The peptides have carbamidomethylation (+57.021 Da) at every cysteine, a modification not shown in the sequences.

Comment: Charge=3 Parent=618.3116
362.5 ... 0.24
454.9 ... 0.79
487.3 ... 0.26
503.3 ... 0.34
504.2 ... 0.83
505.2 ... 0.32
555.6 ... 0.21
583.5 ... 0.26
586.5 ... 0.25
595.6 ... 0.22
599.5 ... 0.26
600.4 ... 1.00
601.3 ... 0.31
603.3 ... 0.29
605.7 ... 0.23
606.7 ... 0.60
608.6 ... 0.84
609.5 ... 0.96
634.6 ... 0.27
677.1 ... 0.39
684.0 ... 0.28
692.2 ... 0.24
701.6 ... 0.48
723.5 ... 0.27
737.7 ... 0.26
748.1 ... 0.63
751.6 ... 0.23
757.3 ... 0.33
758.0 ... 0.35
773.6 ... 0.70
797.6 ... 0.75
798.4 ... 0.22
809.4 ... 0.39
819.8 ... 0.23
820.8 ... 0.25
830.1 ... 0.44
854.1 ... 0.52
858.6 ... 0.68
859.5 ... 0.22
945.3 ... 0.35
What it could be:
1. HGIYSANSDGQHVQVLK - 0.99
Modifications: none
Chemical formula: C80H125N25O26
Organism: Magallana gigas
Neutral mass: 1851.913 Da
Stretches of unproven order: S5-D9, G10-Q11
Fragment matches:
487.3 y4
586.5 y5
723.5 y6
362.5 y6^2
454.9 y8^2
692.2 y13^2
773.6 y14^2
830.1 y15^2
858.6 y16^2
945.3 b9
634.6 b12^2
684.0 b13^2
748.1 b14^2
797.6 b15^2
854.1 b16^2

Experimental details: This sample is of Magallana gigas origin. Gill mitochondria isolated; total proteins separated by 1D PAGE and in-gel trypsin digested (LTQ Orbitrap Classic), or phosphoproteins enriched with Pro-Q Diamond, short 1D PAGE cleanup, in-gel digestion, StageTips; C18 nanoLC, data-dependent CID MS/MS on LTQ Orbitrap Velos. Experimental condition: material: gill mitochondria; extract: phosphoprotein-enriched mitochondrial proteins. The proteins underwent trypsin digestion. Fragment masses are of low resolution, good to about 0.5 m/z.